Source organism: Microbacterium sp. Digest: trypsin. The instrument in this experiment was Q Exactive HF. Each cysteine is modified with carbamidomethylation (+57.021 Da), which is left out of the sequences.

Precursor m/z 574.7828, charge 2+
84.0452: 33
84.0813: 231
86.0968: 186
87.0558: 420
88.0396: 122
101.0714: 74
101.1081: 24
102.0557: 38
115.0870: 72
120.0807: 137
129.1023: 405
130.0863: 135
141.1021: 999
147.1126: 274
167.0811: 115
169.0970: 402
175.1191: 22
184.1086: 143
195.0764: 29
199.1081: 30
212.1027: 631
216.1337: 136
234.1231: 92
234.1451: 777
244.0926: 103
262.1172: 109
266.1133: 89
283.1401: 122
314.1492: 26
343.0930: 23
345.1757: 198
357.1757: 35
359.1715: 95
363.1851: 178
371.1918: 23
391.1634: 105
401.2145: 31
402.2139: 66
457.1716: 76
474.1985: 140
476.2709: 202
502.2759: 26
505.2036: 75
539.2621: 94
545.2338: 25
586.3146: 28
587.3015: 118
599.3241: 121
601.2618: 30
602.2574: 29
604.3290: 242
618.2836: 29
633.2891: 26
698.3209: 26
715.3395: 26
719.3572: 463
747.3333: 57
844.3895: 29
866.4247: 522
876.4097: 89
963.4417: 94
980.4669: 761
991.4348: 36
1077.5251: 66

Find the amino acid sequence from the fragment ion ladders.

Precursor m/z 574.7828 at 2+ works out to 1147.551 Da neutral mass.

In the y series, reading runs from the C-terminus and begins at water plus a proton (19.018):
y1 147.1126: +128.0948 = K
y2 234.1451: +87.0325 = S
y3 363.1851: +129.0400 = E
y4 476.2709: +113.0858 = L/I
y5 604.3290: +128.0581 = Q
y6 719.3572: +115.0282 = D
y7 866.4247: +147.0675 = F
y8 980.4669: +114.0422 = N
y9 1077.5251: +97.0582 = P
Taking the last y ion from MH+ leaves 71.03 = A

b ions in order from the N-terminus, measured from a proton (1.007):
b2 169.0970: +168.0897 = a gap consistent with A + P
b3 283.1401: +114.0431 = N
b5 545.2338: +262.0937 = a gap consistent with D + F, or M + M

The match is APNFDQLESK (calculated mass 1147.551 Da). The mass differences alone cannot distinguish L from I.

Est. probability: 0.99
Peak identities: 84.0452 (immonium E-H2O); 84.0813 (immonium K-NH3); 86.0968 (immonium L/I); 87.0558 (immonium N); 88.0396 (immonium D); 101.0714 (immonium Q); 101.1081 (immonium K); 102.0557 (immonium E); 120.0807 (immonium F); 129.1023 (y(1)-H2O); 130.0863 (y(1)-NH3); 141.1021 (a(2)); 147.1126 (y(1)); 169.0970 (b(2)); 184.1086 (internal PN-CO); 212.1027 (internal PN); 216.1337 (y(2)-H2O); 234.1231 (internal NF-CO); 234.1451 (y(2)); 244.0926 (internal DQ); 262.1172 (internal NF); 266.1133 (b(3)-NH3); 283.1401 (b(3)); 345.1757 (y(3)-H2O); 357.1757 (internal DQL); 359.1715 (internal PNF); 363.1851 (y(3)); 371.1918 (internal QLE); 391.1634 (internal FDQ); 474.1985 (internal PNFD); 476.2709 (y(4)); 505.2036 (internal NFDQ); 539.2621 (y(9)^2); 545.2338 (b(5)); 586.3146 (y(5)-H2O); 587.3015 (y(5)-NH3); 602.2574 (internal PNFDQ); 604.3290 (y(5)); 715.3395 (internal PNFDQL); 719.3572 (y(6)); 866.4247 (y(7)); 963.4417 (y(8)-NH3); 980.4669 (y(8)); 1077.5251 (y(9))